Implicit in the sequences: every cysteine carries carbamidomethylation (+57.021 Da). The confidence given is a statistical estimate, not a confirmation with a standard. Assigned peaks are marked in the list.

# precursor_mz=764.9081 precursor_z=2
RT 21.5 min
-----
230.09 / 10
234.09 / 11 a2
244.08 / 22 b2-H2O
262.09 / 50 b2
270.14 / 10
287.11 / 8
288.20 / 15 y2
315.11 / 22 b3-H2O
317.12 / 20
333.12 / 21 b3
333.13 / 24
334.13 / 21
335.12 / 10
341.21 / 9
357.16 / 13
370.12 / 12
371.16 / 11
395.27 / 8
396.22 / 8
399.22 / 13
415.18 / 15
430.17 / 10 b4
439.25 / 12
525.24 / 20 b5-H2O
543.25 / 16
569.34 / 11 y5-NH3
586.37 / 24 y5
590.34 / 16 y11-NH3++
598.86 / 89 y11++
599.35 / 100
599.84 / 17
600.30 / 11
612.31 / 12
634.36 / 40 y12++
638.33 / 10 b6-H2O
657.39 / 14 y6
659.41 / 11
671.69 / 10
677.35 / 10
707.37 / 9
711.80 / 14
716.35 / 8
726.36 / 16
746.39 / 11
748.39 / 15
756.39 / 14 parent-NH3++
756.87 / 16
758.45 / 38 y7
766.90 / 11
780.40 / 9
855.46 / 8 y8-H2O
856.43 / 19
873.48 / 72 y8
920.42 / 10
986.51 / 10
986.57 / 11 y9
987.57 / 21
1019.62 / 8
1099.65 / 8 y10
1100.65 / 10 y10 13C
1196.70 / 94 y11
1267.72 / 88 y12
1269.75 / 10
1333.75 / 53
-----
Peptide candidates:
- CTAPILDTANALIR	confident
Mods: only the fixed ones
Mass error: -4.1 ppm
Protein: DNA 3'-5' helicase (Amuc_0971, B2UQR8)
Organism: Akkermansia muciniphila
Precursor neutral mass: 1527.802 Da
Stretches of unproven order: C1-T2, N10-L12, I13-R14

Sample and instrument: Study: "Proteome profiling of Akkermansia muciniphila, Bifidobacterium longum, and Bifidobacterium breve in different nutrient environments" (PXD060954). The sample is from Akkermansia muciniphila ATCC BAA-835. Sample details: strain: ATCC BAA-835; treatment: monoculture; medium: BHI base medium; material: cell pellet; time: 24 h. Digestion was done with trypsin. Acquisition instrument: timsTOF Pro.